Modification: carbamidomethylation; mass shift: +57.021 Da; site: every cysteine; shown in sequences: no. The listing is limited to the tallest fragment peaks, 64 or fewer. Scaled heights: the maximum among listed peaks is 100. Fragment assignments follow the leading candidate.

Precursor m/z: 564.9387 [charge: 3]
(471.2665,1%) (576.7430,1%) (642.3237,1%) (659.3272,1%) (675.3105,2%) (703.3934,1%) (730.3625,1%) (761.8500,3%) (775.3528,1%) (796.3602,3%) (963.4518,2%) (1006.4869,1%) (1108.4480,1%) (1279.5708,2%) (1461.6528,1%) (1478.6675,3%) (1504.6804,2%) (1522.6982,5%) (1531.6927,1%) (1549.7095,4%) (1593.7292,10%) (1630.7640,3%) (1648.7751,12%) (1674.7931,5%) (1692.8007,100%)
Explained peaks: 471.2665 (y4), 659.3272 (y6), 730.3625 (y7), 576.7430 (y11++), 1522.6982 (y14), 761.8500 (y14++), 1593.7292 (y15), 963.4518 (b9), 1504.6804 (y14-H2O), 1692.8007 (precursor)
Peptide candidates:
* VAELKPGTEAGMQAPR plus a calcium ion in place of two protons (+37.947 Da), site not determined 0.40
Neutral mass: 1691.794 Da

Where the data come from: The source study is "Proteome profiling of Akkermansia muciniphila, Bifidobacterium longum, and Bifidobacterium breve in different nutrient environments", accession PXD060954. The origin of the sample is Akkermansia muciniphila ATCC BAA-835. Conditions of this sample: strain: ATCC BAA-835; treatment: monoculture; medium: BHI base medium; material: cell pellet; time: 24 h. The digesting enzyme was trypsin. Spectra were acquired on timsTOF Pro.